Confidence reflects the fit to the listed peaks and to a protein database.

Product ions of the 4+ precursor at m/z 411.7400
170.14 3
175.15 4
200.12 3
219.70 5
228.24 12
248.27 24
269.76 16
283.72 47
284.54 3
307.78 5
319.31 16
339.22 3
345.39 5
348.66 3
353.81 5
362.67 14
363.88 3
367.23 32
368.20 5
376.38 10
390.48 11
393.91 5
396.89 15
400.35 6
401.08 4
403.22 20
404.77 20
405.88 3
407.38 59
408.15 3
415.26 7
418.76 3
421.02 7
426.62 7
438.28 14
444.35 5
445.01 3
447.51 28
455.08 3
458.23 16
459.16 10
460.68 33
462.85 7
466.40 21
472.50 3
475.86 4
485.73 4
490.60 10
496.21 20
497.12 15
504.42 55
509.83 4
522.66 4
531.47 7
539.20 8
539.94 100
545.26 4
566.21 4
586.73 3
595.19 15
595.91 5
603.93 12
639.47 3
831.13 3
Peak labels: b3(2+) = 283.72 | b4(2+) = 319.31 | a1 = 339.22 | b5(2+) = 362.67 | b1 = 367.23 | b1 iso1 = 368.20 | y1 = 376.38 | y8(3+) = 403.22 | precursor-H2O(4+) = 407.38 | b2 = 438.28 | b6(2+) = 444.35 | y5(2+) = 460.68 | y6(2+) = 504.42 | y7(2+) = 539.94 | b3 = 566.21 | y8(2+) = 603.93 | y9(2+) = 639.47
Leading candidate: [TMT6plex]-HAQASYRQPK[TMT6plex]
Est. probability: 99%
Chemical formula: C67[13C]8H120N20[15N]2O19 | Theoretical neutral mass: 1642.9309 Da | Precursor mass error: -0.0 ppm | Bond coverage: 7 of 9 | Protein match: Titin (Ttn, A2ASS6) | Protein positions: 33971-33980 | Measured neutral mass: 1642.931 Da | Residues the ladder does not order: R7-P9

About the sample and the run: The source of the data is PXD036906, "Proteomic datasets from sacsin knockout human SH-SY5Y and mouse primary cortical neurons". Source species: Mus musculus. The enzyme used for digestion was trypsin. Fragmentation was carried out by CID. Fragment tolerance: 0.5 m/z.